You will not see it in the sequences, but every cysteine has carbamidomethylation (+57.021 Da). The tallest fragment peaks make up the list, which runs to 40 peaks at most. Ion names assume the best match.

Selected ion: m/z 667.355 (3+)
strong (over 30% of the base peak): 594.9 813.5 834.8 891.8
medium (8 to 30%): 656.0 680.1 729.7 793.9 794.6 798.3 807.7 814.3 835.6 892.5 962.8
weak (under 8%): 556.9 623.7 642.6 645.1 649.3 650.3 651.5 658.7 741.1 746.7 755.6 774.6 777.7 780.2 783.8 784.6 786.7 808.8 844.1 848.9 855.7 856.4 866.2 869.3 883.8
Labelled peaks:
mz,ion
680.1,y12^2
729.7,y13^2 +V
834.8,y15^2 +PL
891.8,y16^2 +N
594.9,y16^3
755.6,b7
784.6,b14^2
Proposed sequence: SMNPLVLIDEVDKIGSNR (fairly confident)
Modified residues: none; Elemental formula: C85H146N24O29S; Matched intensity: 50%; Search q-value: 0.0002; Measured neutral mass: 1999.043 Da

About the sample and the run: Organism: Magallana gigas. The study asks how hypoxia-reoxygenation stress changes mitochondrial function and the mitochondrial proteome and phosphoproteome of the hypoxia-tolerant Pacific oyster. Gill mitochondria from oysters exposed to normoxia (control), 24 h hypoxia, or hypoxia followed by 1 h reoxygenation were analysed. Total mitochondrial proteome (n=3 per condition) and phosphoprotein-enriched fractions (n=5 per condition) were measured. Recorded for this sample: material: gill mitochondria; extract: phosphoprotein-enriched mitochondrial proteins. The digest was prepared with trypsin. Fragment m/z values are accurate only to about 0.5.